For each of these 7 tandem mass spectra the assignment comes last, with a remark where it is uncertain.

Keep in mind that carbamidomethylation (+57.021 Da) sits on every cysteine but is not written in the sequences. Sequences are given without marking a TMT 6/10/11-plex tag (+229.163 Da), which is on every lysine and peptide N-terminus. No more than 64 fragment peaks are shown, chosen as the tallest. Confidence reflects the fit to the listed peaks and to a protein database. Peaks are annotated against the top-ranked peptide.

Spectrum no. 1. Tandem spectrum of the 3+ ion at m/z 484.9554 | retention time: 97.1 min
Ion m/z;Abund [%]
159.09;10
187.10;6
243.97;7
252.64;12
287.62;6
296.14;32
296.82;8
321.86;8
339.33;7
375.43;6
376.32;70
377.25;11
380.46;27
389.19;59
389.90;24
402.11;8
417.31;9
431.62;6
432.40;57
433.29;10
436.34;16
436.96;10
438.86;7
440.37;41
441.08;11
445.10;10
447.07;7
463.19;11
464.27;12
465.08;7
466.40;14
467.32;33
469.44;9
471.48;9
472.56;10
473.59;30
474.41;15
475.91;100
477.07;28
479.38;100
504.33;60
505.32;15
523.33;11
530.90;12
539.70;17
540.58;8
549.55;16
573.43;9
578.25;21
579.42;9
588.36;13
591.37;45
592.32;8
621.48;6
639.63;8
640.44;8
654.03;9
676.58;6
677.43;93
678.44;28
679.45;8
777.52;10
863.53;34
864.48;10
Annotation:
ion	m/z
y1 +K	376.32
y4 +STI	677.43
y4^2	339.33
y5^2 +T	389.90
y6^2 +T	440.37
y7^2 +A	475.91
b5^2	389.19
b6 +S	863.53
b6^2	432.40
b8^2 +TI	539.70
y3-17	573.43
parent-18^3	479.38
y1 13C	377.25
y4 13C	678.44
b6 13C	864.48
Ranked matches:
#1 ICATTSTIK: 60%
#2 anything else: 40%

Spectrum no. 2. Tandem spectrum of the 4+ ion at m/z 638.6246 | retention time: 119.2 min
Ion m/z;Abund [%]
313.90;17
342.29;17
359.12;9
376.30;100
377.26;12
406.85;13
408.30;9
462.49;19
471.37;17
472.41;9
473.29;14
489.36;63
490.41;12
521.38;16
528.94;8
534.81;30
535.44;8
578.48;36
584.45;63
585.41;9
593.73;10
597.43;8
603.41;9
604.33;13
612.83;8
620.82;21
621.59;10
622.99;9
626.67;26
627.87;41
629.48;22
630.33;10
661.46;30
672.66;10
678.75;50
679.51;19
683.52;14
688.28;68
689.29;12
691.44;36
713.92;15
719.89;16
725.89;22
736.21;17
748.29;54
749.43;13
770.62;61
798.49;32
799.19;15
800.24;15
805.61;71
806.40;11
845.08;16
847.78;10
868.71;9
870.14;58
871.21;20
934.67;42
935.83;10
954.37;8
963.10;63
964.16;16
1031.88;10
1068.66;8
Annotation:
ion	m/z
y4	489.36
y5^2 +H	313.90
y6^2 +W	406.85
y10^2	748.29
b1 +E	359.12
b13-18^2	954.37
y4 13C	490.41
Ranked matches:
#1 ESAAINQILGRKWHNLSR: 35%
#2 anything else: 65%

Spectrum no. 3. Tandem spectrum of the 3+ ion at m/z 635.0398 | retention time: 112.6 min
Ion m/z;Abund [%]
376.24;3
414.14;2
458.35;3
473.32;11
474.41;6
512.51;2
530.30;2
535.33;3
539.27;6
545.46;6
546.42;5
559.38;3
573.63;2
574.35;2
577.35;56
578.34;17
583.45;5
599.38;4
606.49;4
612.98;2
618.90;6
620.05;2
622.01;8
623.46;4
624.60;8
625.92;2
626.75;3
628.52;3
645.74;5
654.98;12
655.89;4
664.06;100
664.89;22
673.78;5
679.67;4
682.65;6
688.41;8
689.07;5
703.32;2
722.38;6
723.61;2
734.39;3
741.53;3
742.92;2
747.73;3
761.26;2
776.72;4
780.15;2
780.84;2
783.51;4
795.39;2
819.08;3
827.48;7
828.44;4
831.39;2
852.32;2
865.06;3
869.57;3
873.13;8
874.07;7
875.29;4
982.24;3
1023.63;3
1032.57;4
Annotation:
ion	m/z
y5	577.35
b2 +DI	458.35
b3 +S	545.46
b5 +PV	741.53
b8^2 +LKD	664.06
b8-18^2	654.98
y5 13C	578.34
Ranked matches:
#1 DISPVLKDPASFR: 85%
#2 anything else: 15%
Formula: C81[13C]8H145N19[15N]2O24
Calculated mass: 1902.0980 Da
Share of listed intensity explained: 44%
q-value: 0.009
Order taken from the database: D1-I2, P4-V5, L6-D8, P9-R13

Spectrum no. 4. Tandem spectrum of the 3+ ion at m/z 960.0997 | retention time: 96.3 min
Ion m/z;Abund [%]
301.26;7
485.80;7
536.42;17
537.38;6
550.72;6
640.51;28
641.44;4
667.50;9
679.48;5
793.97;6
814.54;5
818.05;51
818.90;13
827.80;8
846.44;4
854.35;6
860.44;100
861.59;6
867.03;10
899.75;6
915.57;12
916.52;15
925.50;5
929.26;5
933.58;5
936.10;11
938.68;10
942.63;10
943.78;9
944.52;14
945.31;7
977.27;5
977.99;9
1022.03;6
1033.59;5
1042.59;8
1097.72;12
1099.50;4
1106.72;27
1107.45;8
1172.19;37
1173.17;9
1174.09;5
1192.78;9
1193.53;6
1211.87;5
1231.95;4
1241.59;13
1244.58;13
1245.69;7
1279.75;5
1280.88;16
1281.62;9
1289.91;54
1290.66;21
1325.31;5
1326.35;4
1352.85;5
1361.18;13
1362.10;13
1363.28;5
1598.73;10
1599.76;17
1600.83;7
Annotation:
ion	m/z
y2 +CK	536.42
y4 +YD	814.54
y5^2 +R	485.80
y6 +E	1099.50
y8^2 +EE	679.48
y10^2 +YN	818.05
y15^2	1106.72
y17^2 +GD	1192.78
y18^3 +P	827.80
y19^2 +P	1289.91
y19^3	860.44
b1 +A	301.26
b5	667.50
b7 +EE	925.50
b10 +GFD	1244.58
b18^2	1172.19
y15-18^2	1097.72
y2 13C	537.38
b10 13C	1245.69
Ranked matches:
#1 APPGDEEGFDYNEEERYDCK: 95%
Formula: C118[13C]8H182N28[15N]2O45S
Calculated mass: 2877.2805 Da
Share of listed intensity explained: 49%
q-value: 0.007
Order taken from the database: G4-D5, G8-D10, Y11-N12, Y17-D18, C19-K20

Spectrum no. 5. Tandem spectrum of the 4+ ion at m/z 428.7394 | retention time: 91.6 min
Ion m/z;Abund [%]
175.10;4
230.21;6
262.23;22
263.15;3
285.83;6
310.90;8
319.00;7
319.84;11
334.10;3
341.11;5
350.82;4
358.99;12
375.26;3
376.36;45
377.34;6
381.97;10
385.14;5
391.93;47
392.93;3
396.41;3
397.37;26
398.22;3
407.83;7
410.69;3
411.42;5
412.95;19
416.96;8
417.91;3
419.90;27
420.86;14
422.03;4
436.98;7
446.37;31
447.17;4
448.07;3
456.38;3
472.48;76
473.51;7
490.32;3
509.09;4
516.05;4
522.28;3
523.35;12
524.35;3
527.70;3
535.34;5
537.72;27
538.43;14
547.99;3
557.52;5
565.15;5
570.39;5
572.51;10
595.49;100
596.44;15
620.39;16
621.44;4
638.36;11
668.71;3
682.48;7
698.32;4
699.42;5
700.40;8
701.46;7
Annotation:
ion	m/z
y1 +K	376.36
y3 +DF	638.36
y3^2	319.84
b6^2	472.48
b7^2 +M	537.72
b7^3	358.99
b8^3 +D	397.37
b9^3 +F	446.37
y3-18	620.39
b2^2 or y2^2	262.23
y2 or b2	523.35
y8^2 or b8^2	595.49
y1 13C	377.34
Ranked matches:
#1 RHFSSVMDFK: 60%
#2 anything else: 40%

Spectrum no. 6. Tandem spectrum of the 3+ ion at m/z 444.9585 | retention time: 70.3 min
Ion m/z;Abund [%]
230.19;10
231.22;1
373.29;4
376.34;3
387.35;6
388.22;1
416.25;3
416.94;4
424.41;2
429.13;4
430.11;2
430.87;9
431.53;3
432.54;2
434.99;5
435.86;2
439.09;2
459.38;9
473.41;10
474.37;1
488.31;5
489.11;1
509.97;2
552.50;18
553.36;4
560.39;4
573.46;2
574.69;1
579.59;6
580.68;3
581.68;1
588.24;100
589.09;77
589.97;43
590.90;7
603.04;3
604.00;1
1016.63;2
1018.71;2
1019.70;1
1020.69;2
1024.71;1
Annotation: nothing assigned
Ranked matches: no reliable match

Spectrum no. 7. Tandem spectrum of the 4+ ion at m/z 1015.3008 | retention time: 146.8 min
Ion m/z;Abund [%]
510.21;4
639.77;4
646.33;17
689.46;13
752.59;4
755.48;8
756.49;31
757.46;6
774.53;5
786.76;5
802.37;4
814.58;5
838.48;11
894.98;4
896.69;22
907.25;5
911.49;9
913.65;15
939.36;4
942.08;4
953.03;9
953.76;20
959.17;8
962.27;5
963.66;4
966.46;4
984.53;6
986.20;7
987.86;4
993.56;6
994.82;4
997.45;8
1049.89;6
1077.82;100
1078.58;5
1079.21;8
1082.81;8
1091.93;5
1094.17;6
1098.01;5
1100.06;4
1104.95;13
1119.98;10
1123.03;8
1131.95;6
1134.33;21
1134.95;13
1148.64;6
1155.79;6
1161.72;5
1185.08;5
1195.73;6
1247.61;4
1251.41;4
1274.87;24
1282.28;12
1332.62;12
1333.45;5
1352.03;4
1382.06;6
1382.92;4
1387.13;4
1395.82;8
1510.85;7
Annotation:
ion	m/z
y5	646.33
y6 +Q	774.53
y20^2	1077.82
y21^2 +L	1134.33
y24^2 +PAL	1274.87
y25^2 +D	1332.62
b5	756.49
b10	1195.73
b12 +TV	1395.82
b13 +D	1510.85
y8-18	984.53
b16^2 or a7	896.69
Ranked matches:
#1 SLVNIPADGVTVDPALLPPACLGALGDLSVEQPVQFR: 90%
Formula: C179[13C]4H298N45[15N]O55S
Calculated mass: 4057.1761 Da
Share of listed intensity explained: 43%
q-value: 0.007
Order taken from the database: S1-I5, P6-V10, T11-V12, P14-L16, P18-E31, P33-R37

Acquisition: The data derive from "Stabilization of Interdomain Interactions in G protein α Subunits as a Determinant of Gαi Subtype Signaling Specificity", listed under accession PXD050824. The sample material stems from Homo sapiens. Proximity-labeling proteomics compared the interaction partners of the closely related G protein subunits Gαi1 and Gαi2 to explain why Gαi1 engages targets such as PDZ-RhoGEF more strongly. Labeled proteins were digested on bead, multiplexed with TMT 11-plex and fractionated, so each run mixes all conditions. On-bead tryptic digestion of proximity-labeled proteins, TMT 11-plex labeling, high-pH reversed-phase fractionation into eight fractions; nanoLC C18 50 cm, Orbitrap Fusion with multinotch SPS-MS3 quantitation. Cleaved with trypsin. The spectra come from Orbitrap Fusion, and fragmentation was by CID. Expect fragment mass errors of up to 0.5 m/z.